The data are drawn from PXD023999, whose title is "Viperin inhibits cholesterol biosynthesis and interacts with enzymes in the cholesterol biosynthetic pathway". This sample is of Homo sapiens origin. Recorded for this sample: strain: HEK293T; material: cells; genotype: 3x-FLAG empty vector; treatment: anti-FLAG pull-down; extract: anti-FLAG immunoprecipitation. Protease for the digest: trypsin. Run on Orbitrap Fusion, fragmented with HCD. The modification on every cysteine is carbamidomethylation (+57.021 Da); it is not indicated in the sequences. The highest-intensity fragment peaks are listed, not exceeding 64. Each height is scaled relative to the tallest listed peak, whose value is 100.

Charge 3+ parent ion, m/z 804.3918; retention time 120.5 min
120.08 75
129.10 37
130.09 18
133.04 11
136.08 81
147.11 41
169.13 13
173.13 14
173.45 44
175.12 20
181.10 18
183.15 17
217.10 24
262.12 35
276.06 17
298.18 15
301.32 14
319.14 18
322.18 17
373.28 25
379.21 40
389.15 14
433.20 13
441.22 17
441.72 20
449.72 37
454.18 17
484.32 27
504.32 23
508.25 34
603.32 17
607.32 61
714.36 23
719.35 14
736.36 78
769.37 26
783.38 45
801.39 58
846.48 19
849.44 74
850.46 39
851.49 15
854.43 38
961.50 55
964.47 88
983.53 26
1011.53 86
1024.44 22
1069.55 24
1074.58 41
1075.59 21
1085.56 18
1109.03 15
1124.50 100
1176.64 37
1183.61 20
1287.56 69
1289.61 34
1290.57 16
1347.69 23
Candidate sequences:
  LAHTYQSPLLYCDLEVEGFR [99%]
Mods: only the fixed ones; Chemical formula: C109H163N27O33S; Explained intensity: 53%; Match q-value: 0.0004; Organism: Homo sapiens; Order not shown by the fragments: L1-H3, T4-Q6, G18-F19
Annotation: immonium F 120.08, immonium C(cam) 133.04, immonium Y 136.08, y1 175.12, SPL internal 298.18, b3 322.18, y3 379.21, CDL internal 389.15, b8²⁺ 449.72, y4 508.25, y5 607.32, b6 714.36, y6 736.36, b7-H2O 783.38, b7 801.39, y7 849.44, y8 964.47, a9 983.53, b9 1011.53, y9 1124.50, y10 1287.56